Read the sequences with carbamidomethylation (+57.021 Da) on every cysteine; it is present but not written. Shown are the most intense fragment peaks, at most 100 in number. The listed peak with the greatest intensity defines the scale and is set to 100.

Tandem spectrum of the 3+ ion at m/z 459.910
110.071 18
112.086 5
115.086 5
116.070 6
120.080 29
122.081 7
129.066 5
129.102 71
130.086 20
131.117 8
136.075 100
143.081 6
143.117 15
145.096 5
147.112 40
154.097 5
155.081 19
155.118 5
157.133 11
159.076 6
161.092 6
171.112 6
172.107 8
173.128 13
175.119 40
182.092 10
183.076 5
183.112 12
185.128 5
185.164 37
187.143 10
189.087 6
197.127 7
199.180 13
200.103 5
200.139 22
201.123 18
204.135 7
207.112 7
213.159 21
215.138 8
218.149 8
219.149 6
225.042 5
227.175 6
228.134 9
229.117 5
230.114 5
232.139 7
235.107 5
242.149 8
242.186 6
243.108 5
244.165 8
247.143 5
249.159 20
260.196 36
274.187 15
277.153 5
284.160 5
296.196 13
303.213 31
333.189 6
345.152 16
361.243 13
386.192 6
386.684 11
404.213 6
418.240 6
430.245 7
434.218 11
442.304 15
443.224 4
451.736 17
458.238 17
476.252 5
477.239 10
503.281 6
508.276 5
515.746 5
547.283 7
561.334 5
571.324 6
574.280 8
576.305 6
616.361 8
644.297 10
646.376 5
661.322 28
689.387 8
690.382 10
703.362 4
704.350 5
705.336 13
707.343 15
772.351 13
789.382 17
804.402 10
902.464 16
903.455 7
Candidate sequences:
* QAYILQNEDKR | high
Calculated monoisotopic mass: 1376.7048 Da
Share of listed intensity explained: 32%
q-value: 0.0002
Order not fixed by the main ion series: Q1-A2
Fragment annotation:
ion	m/z
y1	175.12
y2	303.21
y3	418.24
y4	547.28
y5	661.32
y6	789.38
y7	902.46
y7^2	451.74
y8^2	508.28
b2	200.10
b4	476.25
y5-NH3	644.30
y6-NH3	772.35
y6-H2O^2	386.19
y6-NH3^2	386.68
y7-NH3^2	443.22
b2-H2O	182.09
b2-NH3	183.08
b3-H2O	345.15
b4-H2O	458.24
b5-H2O	571.32
a2	172.11
immonium R-NH3	112.09
immonium Y	136.08

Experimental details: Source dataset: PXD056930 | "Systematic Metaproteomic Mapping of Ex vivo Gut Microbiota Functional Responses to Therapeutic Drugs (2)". Conditions of this sample: organism: human gut metagenome; material: feces (ex vivo cultured gut microbiota). The proteins were cleaved with trypsin. Fragmentation was carried out by HCD, with Orbitrap Exploris 480 as the instrument.